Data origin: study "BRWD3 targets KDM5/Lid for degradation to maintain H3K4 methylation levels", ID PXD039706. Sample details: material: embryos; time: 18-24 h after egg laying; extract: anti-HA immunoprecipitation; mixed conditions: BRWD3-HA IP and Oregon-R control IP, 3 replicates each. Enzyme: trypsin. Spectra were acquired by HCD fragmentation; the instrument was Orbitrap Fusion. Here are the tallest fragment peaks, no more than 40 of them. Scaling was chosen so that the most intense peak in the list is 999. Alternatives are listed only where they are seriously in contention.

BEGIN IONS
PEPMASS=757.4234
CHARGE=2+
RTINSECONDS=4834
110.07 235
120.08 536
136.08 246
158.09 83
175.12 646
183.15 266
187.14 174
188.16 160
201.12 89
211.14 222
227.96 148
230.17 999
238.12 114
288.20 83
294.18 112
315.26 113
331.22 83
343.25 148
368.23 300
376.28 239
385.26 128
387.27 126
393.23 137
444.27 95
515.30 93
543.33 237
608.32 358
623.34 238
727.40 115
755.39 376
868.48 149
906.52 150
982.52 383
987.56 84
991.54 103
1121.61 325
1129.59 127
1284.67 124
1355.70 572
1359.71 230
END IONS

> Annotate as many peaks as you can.
  230.17 intact tag
  175.12 y1
  120.08 imm F
  982.52 b6
  755.39 b4
  608.32 b3
  1121.61 y9
  368.23 y3-NH3
  183.15 internal-PI-CO
  136.08 imm Y
  211.14 internal-PI
  906.52 y7
  868.48 b5
  393.23 b1
  385.26 y3
  1129.59 b7
  727.40 a4
  515.30 y4-NH3
  158.09 y1-NH3
  288.20 y2

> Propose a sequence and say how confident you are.
(+229.16)-YSQFINFPIR, 99%

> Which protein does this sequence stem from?
Heat shock protein 83 (Gp93, Q9VAY2), residues 271 to 280; number of other genes with the same peptide: 1.